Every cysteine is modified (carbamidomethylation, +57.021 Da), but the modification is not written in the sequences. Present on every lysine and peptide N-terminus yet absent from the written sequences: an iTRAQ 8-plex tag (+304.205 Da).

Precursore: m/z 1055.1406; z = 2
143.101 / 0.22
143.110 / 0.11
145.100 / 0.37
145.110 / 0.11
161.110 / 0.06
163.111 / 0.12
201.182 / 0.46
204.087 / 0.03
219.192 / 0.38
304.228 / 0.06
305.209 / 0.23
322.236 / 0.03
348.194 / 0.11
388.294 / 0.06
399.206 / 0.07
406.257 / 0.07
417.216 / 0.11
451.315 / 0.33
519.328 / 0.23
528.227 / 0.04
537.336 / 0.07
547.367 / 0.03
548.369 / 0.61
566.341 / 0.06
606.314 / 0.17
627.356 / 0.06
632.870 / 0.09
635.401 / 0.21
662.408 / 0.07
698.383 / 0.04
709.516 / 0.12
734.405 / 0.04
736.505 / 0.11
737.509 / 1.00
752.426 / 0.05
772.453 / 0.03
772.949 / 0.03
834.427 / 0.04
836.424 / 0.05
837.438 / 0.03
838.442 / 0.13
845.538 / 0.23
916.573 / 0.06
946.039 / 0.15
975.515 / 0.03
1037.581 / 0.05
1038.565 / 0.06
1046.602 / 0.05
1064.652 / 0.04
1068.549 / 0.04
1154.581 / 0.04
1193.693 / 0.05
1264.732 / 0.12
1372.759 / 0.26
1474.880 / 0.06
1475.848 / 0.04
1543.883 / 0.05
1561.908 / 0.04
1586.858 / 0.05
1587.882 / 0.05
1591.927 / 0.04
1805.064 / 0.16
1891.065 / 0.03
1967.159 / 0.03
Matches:
1. KPTEEAPISPK 50%
2. KPTEEAPLSPK 50%
Matched peaks, taking the likeliest candidate:
  305.209 cleaved tag
  451.315 y1
  528.227 int(PTEEA)
  548.369 y2
  632.870 b6²⁺
  635.401 y3
  709.516 a1
  737.509 b1
  772.453 b9-H2O²⁺
  772.949 b9-H2O²⁺ iso1
  845.538 y5
  916.573 y6
  1064.652 b4
  1193.693 b5
  1264.732 b6
  1372.759 y10
  1474.880 b8
  1543.883 b9-H2O
  1561.908 b9

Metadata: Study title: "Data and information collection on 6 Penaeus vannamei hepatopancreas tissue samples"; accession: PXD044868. The sample was prepared from Penaeus vannamei. Conditions of this sample: material: hepatopancreas; treatment: white spot syndrome virus infection; time: 12 h post infection. The proteins had been digested by trypsin. Acquired on Q Exactive HF.